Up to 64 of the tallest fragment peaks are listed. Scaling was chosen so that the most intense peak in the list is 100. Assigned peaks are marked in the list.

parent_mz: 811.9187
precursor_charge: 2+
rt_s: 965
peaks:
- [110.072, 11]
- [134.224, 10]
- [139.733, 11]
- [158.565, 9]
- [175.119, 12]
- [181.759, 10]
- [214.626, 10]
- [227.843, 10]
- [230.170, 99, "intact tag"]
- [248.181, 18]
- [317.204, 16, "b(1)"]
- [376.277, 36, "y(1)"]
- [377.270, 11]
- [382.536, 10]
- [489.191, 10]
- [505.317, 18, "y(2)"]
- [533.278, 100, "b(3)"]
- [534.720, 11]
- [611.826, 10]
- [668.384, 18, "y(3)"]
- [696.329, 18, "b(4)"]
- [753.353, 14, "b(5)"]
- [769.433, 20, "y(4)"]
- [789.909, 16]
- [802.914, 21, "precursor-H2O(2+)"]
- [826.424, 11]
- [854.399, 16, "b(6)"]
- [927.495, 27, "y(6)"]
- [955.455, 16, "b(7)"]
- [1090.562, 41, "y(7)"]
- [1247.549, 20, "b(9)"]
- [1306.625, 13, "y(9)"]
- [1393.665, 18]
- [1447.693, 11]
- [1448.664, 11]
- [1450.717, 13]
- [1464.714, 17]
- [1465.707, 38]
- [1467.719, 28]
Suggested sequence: [+229.1629]-STDYGTTYEK[+229.1629]
Confidence: 99%
Alternative assignments: none
PTMs: a TMT 6/10/11-plex tag on the N-terminus and a TMT 6/10/11-plex tag on K10
Chemical formula: C66[13C]8H113N13[15N]2O25
Calculated mass: 1621.8241 Da
Error: -0.8 ppm
Precursor neutral mass: 1621.823 Da

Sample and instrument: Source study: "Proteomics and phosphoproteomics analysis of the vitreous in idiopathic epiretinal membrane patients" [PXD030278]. Sample origin: Homo sapiens. Sample conditions: material: vitreous humor. Proteins were digested with trypsin. Acquired on Orbitrap Exploris 480 with HCD.